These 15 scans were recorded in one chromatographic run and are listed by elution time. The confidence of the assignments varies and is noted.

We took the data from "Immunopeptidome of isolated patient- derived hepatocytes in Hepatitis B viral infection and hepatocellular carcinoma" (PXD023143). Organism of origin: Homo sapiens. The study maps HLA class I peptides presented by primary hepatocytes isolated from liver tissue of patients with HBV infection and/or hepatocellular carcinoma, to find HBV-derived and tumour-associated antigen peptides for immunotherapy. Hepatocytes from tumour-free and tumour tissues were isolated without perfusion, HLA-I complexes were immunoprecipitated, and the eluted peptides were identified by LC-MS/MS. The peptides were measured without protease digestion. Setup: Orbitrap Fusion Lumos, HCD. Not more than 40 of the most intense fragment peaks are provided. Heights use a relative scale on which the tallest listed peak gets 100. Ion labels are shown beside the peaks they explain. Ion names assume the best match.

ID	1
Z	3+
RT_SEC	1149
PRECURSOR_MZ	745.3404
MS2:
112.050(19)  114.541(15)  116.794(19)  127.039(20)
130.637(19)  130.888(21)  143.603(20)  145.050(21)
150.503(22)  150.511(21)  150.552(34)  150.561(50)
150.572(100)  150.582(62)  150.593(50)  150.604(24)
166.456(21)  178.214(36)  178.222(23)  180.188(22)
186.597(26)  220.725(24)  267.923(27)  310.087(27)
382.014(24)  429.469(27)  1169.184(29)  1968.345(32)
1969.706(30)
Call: no confident match

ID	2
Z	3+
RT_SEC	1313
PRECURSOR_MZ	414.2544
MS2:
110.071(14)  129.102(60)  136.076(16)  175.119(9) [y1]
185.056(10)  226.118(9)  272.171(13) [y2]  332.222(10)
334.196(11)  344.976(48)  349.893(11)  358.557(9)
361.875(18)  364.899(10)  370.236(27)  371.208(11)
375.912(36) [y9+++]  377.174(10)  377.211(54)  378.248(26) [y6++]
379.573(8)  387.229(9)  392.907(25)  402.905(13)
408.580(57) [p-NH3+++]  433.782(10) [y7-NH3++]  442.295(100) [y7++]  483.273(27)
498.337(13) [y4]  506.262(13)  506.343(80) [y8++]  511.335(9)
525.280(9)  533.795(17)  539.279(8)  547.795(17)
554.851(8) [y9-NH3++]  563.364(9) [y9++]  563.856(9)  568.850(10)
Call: DNKKTRIIPR
Estimated confidence: 0.99

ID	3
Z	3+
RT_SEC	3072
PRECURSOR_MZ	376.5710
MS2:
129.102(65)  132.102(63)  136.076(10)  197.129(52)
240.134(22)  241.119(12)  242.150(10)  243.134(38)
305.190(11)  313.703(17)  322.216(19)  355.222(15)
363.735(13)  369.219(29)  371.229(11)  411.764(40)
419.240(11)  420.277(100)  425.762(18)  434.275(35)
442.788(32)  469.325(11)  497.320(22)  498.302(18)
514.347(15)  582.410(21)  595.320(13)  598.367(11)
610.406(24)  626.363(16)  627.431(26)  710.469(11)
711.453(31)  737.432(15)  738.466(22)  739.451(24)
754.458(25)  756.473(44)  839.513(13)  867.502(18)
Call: none found

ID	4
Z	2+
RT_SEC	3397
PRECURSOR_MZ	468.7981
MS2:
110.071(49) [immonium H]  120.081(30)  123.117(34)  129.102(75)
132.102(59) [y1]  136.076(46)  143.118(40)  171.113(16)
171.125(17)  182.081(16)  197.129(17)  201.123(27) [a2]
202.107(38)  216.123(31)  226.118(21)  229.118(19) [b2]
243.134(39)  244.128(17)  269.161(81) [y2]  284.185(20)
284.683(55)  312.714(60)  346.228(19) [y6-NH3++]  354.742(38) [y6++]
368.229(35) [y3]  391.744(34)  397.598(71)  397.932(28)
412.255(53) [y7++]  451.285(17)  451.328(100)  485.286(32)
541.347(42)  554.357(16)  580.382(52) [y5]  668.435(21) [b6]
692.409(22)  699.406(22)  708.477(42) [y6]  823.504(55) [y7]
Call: IDKLVVHL
Estimated confidence: 0.95

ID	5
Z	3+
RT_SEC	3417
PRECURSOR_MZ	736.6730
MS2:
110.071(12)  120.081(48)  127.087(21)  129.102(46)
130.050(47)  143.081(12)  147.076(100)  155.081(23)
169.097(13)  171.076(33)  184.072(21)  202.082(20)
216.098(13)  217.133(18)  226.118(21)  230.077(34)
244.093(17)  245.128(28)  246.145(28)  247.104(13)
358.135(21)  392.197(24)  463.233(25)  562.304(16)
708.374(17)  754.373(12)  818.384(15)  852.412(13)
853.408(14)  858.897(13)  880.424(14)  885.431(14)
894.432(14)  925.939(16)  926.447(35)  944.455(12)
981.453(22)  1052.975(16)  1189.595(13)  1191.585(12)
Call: no confident match

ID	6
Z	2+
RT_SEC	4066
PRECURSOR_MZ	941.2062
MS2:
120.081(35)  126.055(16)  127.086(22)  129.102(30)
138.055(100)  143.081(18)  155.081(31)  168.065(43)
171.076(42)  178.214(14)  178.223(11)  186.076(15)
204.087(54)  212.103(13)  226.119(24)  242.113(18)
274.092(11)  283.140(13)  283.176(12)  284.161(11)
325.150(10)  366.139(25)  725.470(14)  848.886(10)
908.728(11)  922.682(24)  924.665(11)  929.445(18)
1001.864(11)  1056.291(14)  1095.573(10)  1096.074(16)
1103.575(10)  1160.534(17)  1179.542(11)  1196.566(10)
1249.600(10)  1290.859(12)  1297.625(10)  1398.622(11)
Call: not identified

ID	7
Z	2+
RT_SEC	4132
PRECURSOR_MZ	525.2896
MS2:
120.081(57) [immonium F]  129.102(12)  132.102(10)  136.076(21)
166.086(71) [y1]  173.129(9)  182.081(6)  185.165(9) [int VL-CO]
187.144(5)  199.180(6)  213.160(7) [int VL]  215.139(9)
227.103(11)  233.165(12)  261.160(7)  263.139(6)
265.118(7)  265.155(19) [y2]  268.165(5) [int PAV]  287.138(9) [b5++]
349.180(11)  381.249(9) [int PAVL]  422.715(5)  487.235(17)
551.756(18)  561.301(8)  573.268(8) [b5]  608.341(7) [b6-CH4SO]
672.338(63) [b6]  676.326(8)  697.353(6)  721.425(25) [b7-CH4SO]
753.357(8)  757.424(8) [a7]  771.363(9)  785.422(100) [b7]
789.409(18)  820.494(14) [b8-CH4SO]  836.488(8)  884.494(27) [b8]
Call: KEM(ox)PAVLVF
Estimated confidence: 0.85

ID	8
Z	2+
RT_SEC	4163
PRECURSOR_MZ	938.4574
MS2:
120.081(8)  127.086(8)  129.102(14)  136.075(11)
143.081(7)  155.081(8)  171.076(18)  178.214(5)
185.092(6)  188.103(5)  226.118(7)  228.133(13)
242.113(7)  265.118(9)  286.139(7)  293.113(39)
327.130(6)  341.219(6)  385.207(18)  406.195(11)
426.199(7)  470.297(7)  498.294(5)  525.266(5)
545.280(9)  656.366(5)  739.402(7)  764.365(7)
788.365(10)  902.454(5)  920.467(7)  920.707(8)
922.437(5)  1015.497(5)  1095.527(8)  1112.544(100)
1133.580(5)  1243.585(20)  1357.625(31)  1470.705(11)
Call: no confident match

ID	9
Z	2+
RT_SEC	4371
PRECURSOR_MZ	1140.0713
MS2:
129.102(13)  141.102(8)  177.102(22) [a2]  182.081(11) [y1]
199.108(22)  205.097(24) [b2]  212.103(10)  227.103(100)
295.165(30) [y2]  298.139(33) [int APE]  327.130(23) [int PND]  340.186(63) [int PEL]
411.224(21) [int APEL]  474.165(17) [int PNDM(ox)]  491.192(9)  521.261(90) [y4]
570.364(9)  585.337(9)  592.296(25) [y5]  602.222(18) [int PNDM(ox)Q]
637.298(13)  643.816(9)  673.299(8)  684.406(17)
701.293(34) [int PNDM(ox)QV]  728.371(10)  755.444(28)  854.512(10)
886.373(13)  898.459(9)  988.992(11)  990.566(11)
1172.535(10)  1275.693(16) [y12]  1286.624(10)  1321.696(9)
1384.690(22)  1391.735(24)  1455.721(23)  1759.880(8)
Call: GFVPNDM(ox)QVGQTGKIVAPELY
Estimated confidence: 0.85
Lower-ranked matches: KTNRMTGREFFSRFPELY (0.05)

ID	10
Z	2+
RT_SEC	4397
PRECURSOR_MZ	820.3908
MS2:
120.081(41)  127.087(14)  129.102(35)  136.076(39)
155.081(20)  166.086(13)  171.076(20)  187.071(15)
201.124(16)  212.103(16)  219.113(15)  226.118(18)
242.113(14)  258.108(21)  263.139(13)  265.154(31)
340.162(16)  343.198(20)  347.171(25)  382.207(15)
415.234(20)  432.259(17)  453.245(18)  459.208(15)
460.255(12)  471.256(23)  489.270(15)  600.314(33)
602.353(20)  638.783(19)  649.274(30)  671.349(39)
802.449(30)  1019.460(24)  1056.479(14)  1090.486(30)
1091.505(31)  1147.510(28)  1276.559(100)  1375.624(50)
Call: unknown

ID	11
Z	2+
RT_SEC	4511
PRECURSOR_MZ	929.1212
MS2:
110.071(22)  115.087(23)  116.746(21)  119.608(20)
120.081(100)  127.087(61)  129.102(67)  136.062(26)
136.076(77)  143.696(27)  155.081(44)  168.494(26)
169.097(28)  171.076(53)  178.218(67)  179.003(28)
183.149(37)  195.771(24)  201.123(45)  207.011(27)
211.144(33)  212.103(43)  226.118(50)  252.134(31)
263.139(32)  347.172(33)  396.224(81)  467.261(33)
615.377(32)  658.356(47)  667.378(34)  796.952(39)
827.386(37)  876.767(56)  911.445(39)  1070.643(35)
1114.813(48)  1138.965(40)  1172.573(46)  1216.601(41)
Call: no reliable match

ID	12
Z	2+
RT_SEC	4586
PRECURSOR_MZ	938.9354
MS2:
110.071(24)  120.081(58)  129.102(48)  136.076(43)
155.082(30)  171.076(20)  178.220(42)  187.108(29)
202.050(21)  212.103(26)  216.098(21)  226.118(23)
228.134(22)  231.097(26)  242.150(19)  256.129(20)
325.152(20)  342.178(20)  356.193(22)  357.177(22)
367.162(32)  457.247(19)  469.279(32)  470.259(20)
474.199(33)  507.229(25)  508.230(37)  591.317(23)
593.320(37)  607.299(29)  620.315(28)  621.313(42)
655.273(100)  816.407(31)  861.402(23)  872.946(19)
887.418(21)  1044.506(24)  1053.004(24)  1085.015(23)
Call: unidentified

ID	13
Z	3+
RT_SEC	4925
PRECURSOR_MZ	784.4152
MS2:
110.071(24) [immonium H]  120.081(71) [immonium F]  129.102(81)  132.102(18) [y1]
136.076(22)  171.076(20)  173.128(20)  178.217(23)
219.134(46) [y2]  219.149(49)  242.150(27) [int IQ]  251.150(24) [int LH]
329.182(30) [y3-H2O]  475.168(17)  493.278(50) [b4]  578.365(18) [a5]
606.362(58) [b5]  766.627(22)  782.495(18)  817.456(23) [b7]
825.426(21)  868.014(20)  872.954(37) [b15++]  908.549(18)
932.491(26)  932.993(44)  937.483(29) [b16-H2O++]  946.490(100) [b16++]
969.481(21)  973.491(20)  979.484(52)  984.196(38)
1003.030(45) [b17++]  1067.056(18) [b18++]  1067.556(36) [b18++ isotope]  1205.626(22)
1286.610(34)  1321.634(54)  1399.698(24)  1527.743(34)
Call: EILHLPNLTEEQRNGFIQSL
Estimated confidence: 0.90

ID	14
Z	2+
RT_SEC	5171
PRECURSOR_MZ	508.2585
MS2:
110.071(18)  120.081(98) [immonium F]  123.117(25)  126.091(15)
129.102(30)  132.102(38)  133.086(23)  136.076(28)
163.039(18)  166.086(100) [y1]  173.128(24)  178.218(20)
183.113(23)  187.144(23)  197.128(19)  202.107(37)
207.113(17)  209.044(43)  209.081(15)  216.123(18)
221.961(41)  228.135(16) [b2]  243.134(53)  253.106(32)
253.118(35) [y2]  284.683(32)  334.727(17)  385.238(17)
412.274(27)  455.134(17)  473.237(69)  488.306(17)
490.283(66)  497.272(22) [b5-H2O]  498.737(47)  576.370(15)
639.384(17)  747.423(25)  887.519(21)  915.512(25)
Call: QVSSIFTSF
Estimated confidence: 0.60

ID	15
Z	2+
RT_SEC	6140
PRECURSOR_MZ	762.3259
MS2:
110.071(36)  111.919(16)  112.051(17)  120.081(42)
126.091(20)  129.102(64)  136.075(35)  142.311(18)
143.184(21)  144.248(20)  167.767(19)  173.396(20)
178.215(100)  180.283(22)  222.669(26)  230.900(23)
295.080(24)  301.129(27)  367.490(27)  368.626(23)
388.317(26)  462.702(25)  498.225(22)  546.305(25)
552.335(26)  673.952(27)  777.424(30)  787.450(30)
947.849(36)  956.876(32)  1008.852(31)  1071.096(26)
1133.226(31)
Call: none found